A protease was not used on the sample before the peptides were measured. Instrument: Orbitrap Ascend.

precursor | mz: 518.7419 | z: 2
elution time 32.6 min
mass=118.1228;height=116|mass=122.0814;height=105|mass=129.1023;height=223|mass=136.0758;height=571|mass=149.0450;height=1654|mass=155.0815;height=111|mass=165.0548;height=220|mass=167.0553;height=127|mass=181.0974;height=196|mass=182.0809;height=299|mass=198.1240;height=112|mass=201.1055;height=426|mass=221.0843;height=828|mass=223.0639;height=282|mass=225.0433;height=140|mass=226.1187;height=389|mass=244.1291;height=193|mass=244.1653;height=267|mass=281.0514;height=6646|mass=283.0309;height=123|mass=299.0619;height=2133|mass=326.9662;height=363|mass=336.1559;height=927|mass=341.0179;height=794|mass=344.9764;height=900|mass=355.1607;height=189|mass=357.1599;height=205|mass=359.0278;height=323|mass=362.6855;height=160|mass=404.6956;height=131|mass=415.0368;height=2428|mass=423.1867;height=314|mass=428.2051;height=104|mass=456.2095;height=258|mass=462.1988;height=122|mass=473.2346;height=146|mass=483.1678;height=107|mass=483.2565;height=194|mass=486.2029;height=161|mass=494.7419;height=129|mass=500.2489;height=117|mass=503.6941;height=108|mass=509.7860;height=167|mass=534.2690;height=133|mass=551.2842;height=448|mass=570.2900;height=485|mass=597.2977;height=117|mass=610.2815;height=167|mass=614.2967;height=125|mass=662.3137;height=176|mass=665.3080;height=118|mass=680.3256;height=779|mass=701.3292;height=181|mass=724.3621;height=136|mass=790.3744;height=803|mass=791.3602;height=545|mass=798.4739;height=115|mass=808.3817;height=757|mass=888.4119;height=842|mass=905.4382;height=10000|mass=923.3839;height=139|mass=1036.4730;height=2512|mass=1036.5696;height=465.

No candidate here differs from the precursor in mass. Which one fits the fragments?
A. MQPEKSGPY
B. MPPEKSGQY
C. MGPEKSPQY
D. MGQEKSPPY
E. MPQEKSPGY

Answer: E
Compare the matched b and y ions: 11 for A, 5 for B, 3 for C, 3 for D and 13 for E.

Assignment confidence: 99%
Fragment ions: 182.08 (y1) | 336.16 (y3) | 423.19 (y4) | 551.28 (y5) | 680.33 (y6) | 808.38 (y7) | 404.70 (y7^2) | 905.44 (y8) | 357.16 (b3) | 486.20 (b4) | 614.30 (b5) | 701.33 (b6) | 428.21 (b8^2) | 662.31 (y6-18) | 790.37 (y7-18) | 791.36 (y7-17) | 888.41 (y8-17) | 201.11 (a2) | 1036.47 (prec) | 155.08 (internal PG) | 198.12 (internal PQ-28) | 226.12 (internal PQ) | 355.16 (internal PQE) | 473.23 (internal QEKS) | 483.26 (internal PQEK) | 570.29 (internal PQEKS) | 136.08 (imm. Y)